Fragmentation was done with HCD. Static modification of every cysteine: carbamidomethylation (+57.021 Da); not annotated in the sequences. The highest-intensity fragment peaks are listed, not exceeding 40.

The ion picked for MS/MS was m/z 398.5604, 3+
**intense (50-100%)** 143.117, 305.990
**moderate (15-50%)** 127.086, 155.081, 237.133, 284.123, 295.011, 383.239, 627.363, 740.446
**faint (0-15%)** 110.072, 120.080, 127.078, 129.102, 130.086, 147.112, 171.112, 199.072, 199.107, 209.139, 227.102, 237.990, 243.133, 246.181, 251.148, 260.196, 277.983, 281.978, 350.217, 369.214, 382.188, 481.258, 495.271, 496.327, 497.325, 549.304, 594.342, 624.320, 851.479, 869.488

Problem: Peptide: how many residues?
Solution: Its length is 11 residues.

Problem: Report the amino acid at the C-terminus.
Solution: The residue is lysine (K).

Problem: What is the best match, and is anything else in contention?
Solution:
- GIGPELMLHVK | 99%

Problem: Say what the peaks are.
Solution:
- 143.117: a2
- 155.081: GP internal
- 127.086: GP-CO internal
- 627.363: y5
- 740.446: y6
- 284.123: GPE internal
- 237.133: HV internal
- 383.239: y3
- 129.102: y1-H2O
- 171.112: b2
- 496.327: y4
- 350.217: LHV internal
- 251.148: LH internal
- 147.112: y1
- 382.188: MLH internal
- 869.488: y7
- 246.181: y2
- 227.102: PE internal
- 110.072: immonium H
- 199.107: PE-CO internal
- 495.271: LMLH internal
- 209.139: HV-CO internal
- 130.086: y1-NH3
- 481.258: MLHV internal
- 851.479: y7-H2O
- 549.304: b6-H2O
- 243.133: EL internal

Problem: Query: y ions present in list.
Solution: y1, y2, y3, y4, y5, y6 and y7.

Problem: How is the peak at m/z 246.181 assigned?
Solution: The m/z 246.181 peak is y2, meaning the last 2 residues (VK), charge 1+.

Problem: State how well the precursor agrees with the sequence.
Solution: A theoretical m/z of 398.5619 puts the error at -3.7 ppm.